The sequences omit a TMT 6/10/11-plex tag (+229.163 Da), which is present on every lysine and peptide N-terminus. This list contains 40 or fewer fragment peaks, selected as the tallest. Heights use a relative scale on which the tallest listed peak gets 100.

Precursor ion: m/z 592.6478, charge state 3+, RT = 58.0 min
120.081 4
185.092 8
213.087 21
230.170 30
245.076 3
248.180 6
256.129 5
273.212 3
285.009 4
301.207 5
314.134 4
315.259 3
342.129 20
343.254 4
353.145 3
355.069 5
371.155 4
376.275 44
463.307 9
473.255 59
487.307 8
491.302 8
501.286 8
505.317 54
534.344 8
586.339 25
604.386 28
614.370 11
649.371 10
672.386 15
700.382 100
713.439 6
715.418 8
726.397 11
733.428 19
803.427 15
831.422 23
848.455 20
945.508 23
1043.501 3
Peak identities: y1 at 376.275 | y2 at 505.317 | y3 at 604.386 | y4 at 733.428 | y5 at 848.455 | y6 at 945.508 | b1 at 301.207 | b3 at 473.255 | b4 at 586.339 | b5 at 700.382 | b6 at 831.422 | b8 at 1043.501 | y2-H2O at 487.307 | y4-H2O at 715.418 | a1 at 273.212 | a5 at 672.386 | a6 at 803.427 | internal-PD-CO at 185.092 | internal-PD at 213.087 | internal-DE at 245.076 | internal-PDE at 342.129 | whole tag at 230.170
Top hit: AGDINMPDEVEK (confidence 99%)
PTMs: only the fixed ones
Calculated mass: 1774.9177 Da
Intensity explained: 83%
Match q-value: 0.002
Species: Drosophila melanogaster
Observed mass: 1774.922 Da

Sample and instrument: Derived from Drosophila melanogaster. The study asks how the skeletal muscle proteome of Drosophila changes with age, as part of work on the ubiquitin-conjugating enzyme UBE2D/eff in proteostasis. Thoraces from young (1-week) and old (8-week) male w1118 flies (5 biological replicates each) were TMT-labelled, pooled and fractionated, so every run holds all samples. Conditions of this sample: run type: fraction series; strain: w1118; material: thorax (skeletal muscle), male; mixed conditions: age 1 week and 8 weeks; fraction: 1. The protease used was trypsin. The spectra come from Orbitrap Fusion, and fragmentation was by HCD.